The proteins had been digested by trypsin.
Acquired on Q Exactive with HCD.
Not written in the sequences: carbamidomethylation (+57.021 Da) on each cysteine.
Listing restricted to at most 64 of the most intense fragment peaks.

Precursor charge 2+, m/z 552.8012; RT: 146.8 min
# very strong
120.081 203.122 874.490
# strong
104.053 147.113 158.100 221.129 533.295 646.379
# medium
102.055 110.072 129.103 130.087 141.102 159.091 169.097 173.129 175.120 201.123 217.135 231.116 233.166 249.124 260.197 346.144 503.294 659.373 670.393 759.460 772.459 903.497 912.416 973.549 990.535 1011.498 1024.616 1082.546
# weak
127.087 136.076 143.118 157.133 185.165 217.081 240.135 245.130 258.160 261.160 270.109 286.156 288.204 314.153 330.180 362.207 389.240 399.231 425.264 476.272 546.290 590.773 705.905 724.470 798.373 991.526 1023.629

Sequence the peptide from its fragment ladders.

Precursor m/z 552.8012 at 2+ works out to 1103.588 Da neutral mass.

From a start of water plus a proton (19.018), the y ions read from the C-terminal end:
y1 147.113: +128.095 = K
y3 389.240: +242.127 = a gap that fits E + L/I, or K + N (order open)
y4 476.272: +87.032 = S
y5 533.295: +57.023 = G
y6 646.379: +113.084 = L/I
y7 759.460: +113.081 = L/I
y8 874.490: +115.030 = D
y9 973.549: +99.059 = V
From the last y ion to the whole peptide (MH+): 131.05 = M

Here is the b series, read from the N-terminus and starting from a proton (1.007):
b2 231.116: +230.109 = a gap that fits E + T, or M + V (order open)
b3 346.144: +115.028 = D

Combined: MVDLLGS{242.127}K. These steps give only the mass of each gap. Any L could be I.

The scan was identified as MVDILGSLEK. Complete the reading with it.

242.127 Da is LE, whose residues add up to 242.127.
Total: 1103.590 Da calculated, 1103.588 Da from the precursor.

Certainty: 98%
Interpreted peaks: [(102.055, "Imm-E"), (104.053, "Imm-M"), (129.103, "y1-H2O"), (130.087, "y1-NH3"), (147.113, "y1"), (203.122, "a2"), (231.116, "b2"), (346.144, "b3"), (389.240, "y3"), (476.272, "y4"), (533.295, "y5"), (646.379, "y6"), (759.460, "y7"), (874.490, "y8"), (973.549, "y9")]